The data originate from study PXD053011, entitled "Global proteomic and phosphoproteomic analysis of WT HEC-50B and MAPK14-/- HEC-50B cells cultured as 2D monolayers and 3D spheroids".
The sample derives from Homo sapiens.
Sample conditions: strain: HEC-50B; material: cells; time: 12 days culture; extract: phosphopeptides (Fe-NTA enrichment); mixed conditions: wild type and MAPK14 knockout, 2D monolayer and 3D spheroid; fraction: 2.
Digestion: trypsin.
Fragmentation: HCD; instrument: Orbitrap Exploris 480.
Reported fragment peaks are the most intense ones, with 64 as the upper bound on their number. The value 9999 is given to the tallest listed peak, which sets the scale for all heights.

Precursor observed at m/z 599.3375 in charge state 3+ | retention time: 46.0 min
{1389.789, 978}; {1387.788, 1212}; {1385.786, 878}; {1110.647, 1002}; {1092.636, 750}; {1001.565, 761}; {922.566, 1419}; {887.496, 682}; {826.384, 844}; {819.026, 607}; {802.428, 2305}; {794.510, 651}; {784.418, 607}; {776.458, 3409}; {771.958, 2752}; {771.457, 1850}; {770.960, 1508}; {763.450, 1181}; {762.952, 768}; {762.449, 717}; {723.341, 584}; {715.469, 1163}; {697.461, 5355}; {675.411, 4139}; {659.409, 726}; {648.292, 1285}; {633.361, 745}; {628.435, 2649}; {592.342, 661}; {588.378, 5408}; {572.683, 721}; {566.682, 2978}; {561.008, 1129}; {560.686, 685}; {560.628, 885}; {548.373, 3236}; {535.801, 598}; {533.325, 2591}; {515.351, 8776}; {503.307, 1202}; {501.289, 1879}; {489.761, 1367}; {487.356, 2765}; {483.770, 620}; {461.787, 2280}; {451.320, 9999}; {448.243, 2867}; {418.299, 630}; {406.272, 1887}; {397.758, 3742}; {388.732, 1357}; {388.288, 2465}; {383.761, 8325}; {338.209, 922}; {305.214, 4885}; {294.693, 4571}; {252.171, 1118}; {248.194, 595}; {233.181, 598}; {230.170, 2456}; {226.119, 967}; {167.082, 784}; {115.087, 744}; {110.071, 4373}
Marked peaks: 451.320 [y1 +K(+304.21)], 588.378 [y2 +H], 294.693 [y2++], 675.411 [y3 +S], 338.209 [y3++], 776.458 [y4 +T], 388.732 [y4++], 1001.565 [y6 +PQ], 501.289 [y6++], 515.351 [b2 +(+304.21)-PL], 628.435 [b3 +I], 887.496 [y5-NH3], 535.801 [y7-H3PO4++], 592.342 [y8-H3PO4++], 697.461 [b4-H3PO4], 794.510 [b5-H3PO4], 922.566 [b6-H3PO4], 1110.647 [b8-H3PO4], 487.356 [a2], 566.682 [precursor-H3PO4+++], 226.119 [int PQ], 110.071 [imm. H], 305.214 [whole tag]
Possible identities:
- (+304.21)-PLIS(+79.97)PQTSHK(+304.21) (0.99)
Mods: a TMTpro tag on the N-terminus, phosphorylation on S4 and a TMTpro tag on K10 | Chemical formula: C65[13C]14H133N16[15N]4O24P | Calculated monoisotopic mass: 1794.9890 Da | Intensity explained: 53% | Bond coverage: 7 of 9 | Source protein: PDZ domain-containing protein 2 (PDZD2, O15018)